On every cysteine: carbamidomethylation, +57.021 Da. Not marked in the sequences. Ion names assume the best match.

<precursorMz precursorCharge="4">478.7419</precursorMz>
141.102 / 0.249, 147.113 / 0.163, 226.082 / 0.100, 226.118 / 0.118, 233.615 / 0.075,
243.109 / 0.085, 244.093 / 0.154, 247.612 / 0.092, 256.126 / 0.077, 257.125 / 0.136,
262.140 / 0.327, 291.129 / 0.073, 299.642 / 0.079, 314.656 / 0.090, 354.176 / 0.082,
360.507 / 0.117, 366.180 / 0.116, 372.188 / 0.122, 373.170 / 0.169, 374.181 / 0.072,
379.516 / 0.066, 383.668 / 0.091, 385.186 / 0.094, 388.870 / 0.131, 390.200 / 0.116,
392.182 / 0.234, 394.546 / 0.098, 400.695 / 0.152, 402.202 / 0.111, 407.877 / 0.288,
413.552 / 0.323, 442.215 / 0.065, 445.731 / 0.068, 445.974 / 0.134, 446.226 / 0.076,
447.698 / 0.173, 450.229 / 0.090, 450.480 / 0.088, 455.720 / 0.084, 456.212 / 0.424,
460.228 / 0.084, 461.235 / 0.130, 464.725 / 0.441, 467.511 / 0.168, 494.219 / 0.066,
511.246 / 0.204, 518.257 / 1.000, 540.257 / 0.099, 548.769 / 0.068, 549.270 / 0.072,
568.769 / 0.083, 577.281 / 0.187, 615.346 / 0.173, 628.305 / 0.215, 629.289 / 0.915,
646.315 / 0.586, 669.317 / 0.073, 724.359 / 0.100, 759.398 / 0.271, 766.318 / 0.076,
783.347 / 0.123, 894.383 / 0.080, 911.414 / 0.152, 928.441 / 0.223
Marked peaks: 147.113 y1, 226.118 b2-NH3, 243.109 internal NQ, 244.093 internal QD, 247.612 b4-NH3(2+), 256.126 b4(2+), 257.125 internal QGA, 262.140 y2, 291.129 b5-NH3(2+), 299.642 b5(2+), 314.656 y6-H2O(2+), 372.188 y3-H2O, 373.170 y3-NH3, 374.181 b3, 383.668 b7-NH3(2+), 385.186 b9(3+), 390.200 y3, 392.182 b7(2+), 447.698 b8-NH3(2+), 456.212 b8(2+), 461.235 y4, 494.219 b4-NH3, 511.246 b4, 518.257 y5, 568.769 b9-NH3(2+), 577.281 b9(2+), 628.305 y6-H2O, 629.289 y6-NH3, 646.315 y6, 669.317 b6, 759.398 y7, 894.383 b8-NH3, 911.414 b8
Candidate sequences:
  KNMHSANQK(gg)IQGAQDK, 0.99
Chemical formula: C77H130N28O27S; Matched intensity: 62%; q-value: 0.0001; Protein: Perilipin-2 (Plin2, P43883); Location: 263-278; Precursor neutral mass: 1910.938 Da; Order taken from the database: K1-M3

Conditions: organism=Mus musculus. Sample conditions: material: macrophages; treatment: vehicle (PBS); extract: K-ε-GG ubiquitin remnant peptide enrichment. The protease used was trypsin. The instrument in this experiment was Q Exactive; ions were fragmented by HCD.